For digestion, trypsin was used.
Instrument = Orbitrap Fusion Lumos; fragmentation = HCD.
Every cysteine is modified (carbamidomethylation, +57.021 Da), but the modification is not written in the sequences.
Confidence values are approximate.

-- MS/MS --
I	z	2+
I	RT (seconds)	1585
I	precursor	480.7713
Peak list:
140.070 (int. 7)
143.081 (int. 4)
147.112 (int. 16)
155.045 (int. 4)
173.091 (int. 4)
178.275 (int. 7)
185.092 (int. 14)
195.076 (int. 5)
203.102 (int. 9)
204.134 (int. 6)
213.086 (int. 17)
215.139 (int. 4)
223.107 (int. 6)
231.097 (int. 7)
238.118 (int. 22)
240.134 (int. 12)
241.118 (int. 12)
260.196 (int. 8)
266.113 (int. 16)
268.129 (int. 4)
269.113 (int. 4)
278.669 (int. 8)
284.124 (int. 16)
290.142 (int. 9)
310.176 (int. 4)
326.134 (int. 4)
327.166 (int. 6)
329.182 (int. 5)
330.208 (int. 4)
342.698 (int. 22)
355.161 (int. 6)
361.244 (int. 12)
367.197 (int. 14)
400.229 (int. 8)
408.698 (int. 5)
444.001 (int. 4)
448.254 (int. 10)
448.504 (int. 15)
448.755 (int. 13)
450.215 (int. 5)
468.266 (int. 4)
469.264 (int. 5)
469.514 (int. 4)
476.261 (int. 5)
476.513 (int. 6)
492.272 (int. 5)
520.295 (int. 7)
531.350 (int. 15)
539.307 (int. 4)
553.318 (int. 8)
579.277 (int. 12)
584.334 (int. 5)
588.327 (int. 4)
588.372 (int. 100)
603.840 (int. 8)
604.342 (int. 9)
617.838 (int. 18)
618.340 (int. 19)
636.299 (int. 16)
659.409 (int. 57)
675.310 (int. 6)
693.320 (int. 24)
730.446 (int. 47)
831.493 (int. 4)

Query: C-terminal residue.
The residue is lysine (K).

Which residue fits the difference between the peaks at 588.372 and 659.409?
gap=71.037; residue=alanine (A); residue mass=71.037

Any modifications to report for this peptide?
No, none to report.

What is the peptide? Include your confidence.
ETAAGGLTLK
Confidence: secure, 99%

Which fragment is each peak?
mz,ion
143.081,internal AA
147.112,y(1)
173.091,internal TA
203.102,a(2)
213.086,b(2)-18
215.139,internal LT
231.097,b(2)
260.196,y(2)
284.124,b(3)-18
329.182,internal GGLT
330.208,y(7)^2
355.161,b(4)-18
361.244,y(3)
531.350,y(5)
588.372,y(6)
659.409,y(7)
730.446,y(8)
831.493,y(9)

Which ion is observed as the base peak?
The m/z 588.372 peak is y(6), meaning the last 6 residues (GGLTLK), charge 1+.

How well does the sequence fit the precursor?
Calc. m/z 480.7717, error -0.7 ppm.